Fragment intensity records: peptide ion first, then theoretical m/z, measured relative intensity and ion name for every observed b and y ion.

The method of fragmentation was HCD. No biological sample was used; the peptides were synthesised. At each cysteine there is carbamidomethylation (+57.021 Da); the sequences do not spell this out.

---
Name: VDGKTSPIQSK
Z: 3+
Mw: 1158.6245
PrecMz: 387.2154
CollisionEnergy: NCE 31
ions:
  147.113: 56  # y1+
  234.145: 70  # y2+
  286.674: 10  # y5++
  362.203: 60  # y3+
  473.272: 36  # y9++
  475.287: 13  # y4+
  530.785: 65  # y10++
  572.340: 99  # y5+
  659.372: 77  # y6+
  760.420: 100  # y7+

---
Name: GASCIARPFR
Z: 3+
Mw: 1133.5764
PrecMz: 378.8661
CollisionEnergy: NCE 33
ions:
  129.066: 15  # b2+
  175.119: 25  # y1+
  210.124: 1  # y3++
  216.098: 1  # b3+
  288.174: 3  # y4++
  322.187: 2  # y2+
  323.693: 21  # y5++
  380.235: 32  # y6++
  419.240: 22  # y3+
  460.250: 31  # y7++
  503.766: 100  # y8++
  539.285: 3  # y9++
  575.341: 1  # y4+
  646.378: 1  # y5+
  759.462: 1  # y6+

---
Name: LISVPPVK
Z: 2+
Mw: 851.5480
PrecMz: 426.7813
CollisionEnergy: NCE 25
ions:
  147.113: 5  # y1+
  227.175: 21  # b2+
  314.207: 2  # b3+
  343.234: 2  # y3+
  370.239: 2  # y7++
  440.287: 49  # y4+
  539.355: 4  # y5+
  626.387: 100  # y6+
  739.471: 9  # y7+

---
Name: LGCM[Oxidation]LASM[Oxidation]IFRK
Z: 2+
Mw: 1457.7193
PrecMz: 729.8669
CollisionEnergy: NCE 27
ions:
  147.113: 23  # y1+
  303.214: 31  # y2+
  331.143: 43  # b3+
  478.179: 29  # b4+
  563.366: 28  # y4+
  644.814: 79  # y10++
  673.325: 49  # y11++
  710.402: 26  # y5+
  797.434: 79  # y6+
  868.471: 100  # y7+
  981.555: 42  # y8+
  1009.452: 29  # b9+
  1128.590: 37  # y9+

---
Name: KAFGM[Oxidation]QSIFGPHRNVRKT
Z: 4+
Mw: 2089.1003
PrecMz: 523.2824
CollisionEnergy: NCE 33
ions:
  120.066: 5  # y1+
  200.139: 2  # b2+
  248.160: 1  # y2+
  276.136: 5  # b5++
  336.533: 1  # y8+++
  340.165: 3  # b6++
  347.208: 3  # b3+
  355.541: 2  # y9+++
  383.681: 7  # b7++
  387.241: 1  # y6++
  404.229: 9  # b4+
  404.563: 6  # y10+++
  442.258: 1  # y11+++
  455.770: 1  # y7++
  504.297: 9  # y8++
  532.807: 29  # y9++
  551.265: 7  # b5+
  606.341: 100  # y10++
  617.373: 1  # y5+
  662.883: 30  # y11++
  679.323: 5  # b6+
  706.399: 18  # y12++
  766.355: 6  # b7+
  770.429: 4  # y13++
  872.457: 1  # y15++
  879.439: 1  # b8+

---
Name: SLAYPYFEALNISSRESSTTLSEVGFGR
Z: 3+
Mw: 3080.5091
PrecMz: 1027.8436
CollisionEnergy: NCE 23
ions:
  175.119: 6  # y1+
  201.123: 36  # b2+
  232.140: 3  # y2+
  272.160: 100  # b3+
  379.209: 2  # y3+
  435.224: 19  # b4+
  436.230: 14  # y4+
  532.277: 3  # b5+
  535.299: 4  # y5+
  664.341: 6  # y6+
  751.373: 12  # y7+
  806.900: 3  # y15++
  842.408: 3  # b7+
  850.416: 6  # y16++
  864.457: 6  # y8+
  906.958: 3  # y17++
  963.979: 6  # y18++
  964.973: 7  # b17++
  965.505: 5  # y9+
  1020.521: 17  # y19++
  1056.040: 8  # y20++
  1066.553: 3  # y10+
  1120.561: 9  # y21++
  1153.585: 3  # y11+
  1194.095: 12  # y22++
  1209.595: 2  # b22++
  1275.627: 8  # y23++
  1324.154: 86  # y24++
  1405.685: 8  # y25++
  1441.204: 4  # y26++